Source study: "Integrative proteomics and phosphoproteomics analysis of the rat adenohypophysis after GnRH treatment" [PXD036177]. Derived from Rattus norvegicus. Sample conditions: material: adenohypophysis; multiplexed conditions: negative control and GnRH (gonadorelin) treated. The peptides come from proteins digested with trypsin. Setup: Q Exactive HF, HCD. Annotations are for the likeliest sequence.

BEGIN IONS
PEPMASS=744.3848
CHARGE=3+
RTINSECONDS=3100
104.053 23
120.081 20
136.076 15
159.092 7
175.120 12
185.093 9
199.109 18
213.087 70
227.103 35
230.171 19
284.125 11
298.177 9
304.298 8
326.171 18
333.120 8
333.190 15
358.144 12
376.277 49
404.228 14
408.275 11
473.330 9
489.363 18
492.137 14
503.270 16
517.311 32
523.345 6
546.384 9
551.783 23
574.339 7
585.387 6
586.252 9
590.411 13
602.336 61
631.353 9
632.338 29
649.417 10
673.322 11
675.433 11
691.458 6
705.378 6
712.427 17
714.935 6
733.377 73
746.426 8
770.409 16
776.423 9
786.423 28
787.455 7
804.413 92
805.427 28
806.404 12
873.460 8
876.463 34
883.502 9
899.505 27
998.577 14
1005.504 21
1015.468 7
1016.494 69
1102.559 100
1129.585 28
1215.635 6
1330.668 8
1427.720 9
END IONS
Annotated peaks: imm M (104.053); y1 (175.120); internal PD-CO (185.093); internal PE-CO (199.109); internal PD (213.087); internal PE (227.103); tag ion (230.171); internal APD (284.125); internal PDL (326.171); y3 (333.190); internal PEM (358.144); y4 (404.228); b3 (503.270); y5 (517.311); y10 2+ (551.783); a4 (574.339); internal PEMLD (586.252); b4 (602.336); y6 (632.338); a5 (705.378); b5 (733.377); a6 (776.423); b6 (804.413); y15-H2O 2+ (806.404); y8 (876.463); y9 (1005.504); b8 (1016.494); y10 (1102.559); b9 (1129.585); y11 (1215.635); y12 (1330.668); y13 (1427.720)
Peptide: (+229.16)-N(+0.98)GTVMAPDLPEMLDLAGTR
Certainty: strong, 95%
Mass error: +6.7 ppm
Backbone bonds with an ion: 14 of 18
Protein: Microtubule-associated protein 2 (Map2, P15146)
Position in protein: 802-820
Species: Rattus norvegicus
Measured neutral mass: 2230.133 Da